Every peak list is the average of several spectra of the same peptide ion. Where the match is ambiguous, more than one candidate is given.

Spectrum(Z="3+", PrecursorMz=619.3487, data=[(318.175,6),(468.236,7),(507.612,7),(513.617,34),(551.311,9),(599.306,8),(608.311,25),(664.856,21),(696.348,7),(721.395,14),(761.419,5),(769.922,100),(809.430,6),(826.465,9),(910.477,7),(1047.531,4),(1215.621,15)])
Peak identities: 318.175 is b3, 468.236 is y4, 513.617 is y14+++, 551.311 is y15+++, 599.306 is y11-H2O++, 608.311 is y11++, 664.856 is y12++, 696.348 is y6, 721.395 is y13++, 769.922 is y14++, 809.430 is y7, 826.465 is y15++, 910.477 is y8, 1047.531 is y9, 1215.621 is y11
Sequences that fit:
* GFLPLLPAHTILDFSSK (confidence 99%)
Elemental formula: C89H138N20O23 | Calculated monoisotopic mass: 1855.0244 Da | Explained intensity: 96% | Bond coverage: 10 of 16 | Residues the ladder does not order: G1-F2, P7-A8, L12-D13, F14-K17

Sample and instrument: The sample is from Zea mays. Fragmentation was carried out by CID.